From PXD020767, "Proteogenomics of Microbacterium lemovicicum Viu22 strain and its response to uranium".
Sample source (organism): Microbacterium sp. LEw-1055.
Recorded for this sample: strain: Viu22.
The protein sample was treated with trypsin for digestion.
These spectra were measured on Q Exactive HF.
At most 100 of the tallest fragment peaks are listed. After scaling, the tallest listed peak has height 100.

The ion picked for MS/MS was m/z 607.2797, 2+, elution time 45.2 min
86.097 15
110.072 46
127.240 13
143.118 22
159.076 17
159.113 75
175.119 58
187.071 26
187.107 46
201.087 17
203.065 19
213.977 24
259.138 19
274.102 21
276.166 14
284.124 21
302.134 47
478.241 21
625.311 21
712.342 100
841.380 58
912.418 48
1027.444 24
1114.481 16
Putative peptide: VSDAESFAMTR (0.99)
PTMs: none; Share of listed intensity explained: 85%; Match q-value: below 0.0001
Labelled peaks: 712.342 = y(6), 159.113 = a(2), 841.380 = y(7), 175.119 = y(1), 912.418 = y(8), 302.134 = b(3), 187.107 = b(2), 187.071 = DA internal, 1027.444 = y(9), 274.102 = SDA internal, 625.311 = y(5), 284.124 = b(3)-H2O, 478.241 = y(4), 203.065 = SD internal, 259.138 = y(2)-NH3, 201.087 = AE internal, 159.076 = DA-CO internal, 1114.481 = y(10), 276.166 = y(2)